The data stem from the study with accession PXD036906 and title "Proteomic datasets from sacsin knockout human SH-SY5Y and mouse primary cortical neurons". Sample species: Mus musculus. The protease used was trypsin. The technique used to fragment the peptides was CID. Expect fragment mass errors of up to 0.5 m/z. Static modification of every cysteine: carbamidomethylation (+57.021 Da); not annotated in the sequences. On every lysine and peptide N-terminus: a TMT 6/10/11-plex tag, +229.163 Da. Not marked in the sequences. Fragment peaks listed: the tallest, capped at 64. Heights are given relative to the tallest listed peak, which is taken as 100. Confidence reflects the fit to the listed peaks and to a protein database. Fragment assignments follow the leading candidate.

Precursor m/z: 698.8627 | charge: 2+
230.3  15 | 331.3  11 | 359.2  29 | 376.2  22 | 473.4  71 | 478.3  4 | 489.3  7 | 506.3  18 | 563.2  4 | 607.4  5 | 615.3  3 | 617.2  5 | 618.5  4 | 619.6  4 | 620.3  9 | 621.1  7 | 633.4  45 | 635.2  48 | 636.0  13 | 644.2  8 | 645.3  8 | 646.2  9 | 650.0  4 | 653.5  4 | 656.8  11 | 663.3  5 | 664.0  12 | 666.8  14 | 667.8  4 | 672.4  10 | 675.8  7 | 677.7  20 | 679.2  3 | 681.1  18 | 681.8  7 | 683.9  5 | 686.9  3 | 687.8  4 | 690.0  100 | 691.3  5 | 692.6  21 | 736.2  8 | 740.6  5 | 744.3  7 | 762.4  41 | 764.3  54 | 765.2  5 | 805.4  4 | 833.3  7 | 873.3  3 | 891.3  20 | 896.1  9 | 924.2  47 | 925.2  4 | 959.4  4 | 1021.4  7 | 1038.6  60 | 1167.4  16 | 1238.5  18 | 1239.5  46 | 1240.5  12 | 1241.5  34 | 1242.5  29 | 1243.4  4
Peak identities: 376.2 is y1; 473.4 is y2; 633.4 is y3; 762.4 is y4; 891.3 is y5; 1038.6 is y6; 359.2 is b1; 506.3 is b2; 635.2 is b3; 764.3 is b4; 924.2 is b5; 1021.4 is b6; 615.3 is y3-H2O; 744.3 is y4-H2O; 873.3 is y5-H2O; 617.2 is b3-H2O; 331.3 is a1; 478.3 is a2; 607.4 is a3; 690.0 is precursor-H2O 2+; 636.0 is b3 13C; 765.2 is b4 13C; 925.2 is b5 13C
Peptide: EFEECPK
Confidence: very strong, 99%
Close rivals: none
PTMs: only the fixed ones
Elemental formula: C56[13C]8H99N11[15N]2O19S
Monoisotopic mass: 1395.7110 Da
Error: -0.1 ppm
Bond coverage: 6 of 6
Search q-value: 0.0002
Protein match: Jouberin (Ahi1, Q8K3E5)
Location: 286-292
Residues whose order the peaks leave open: none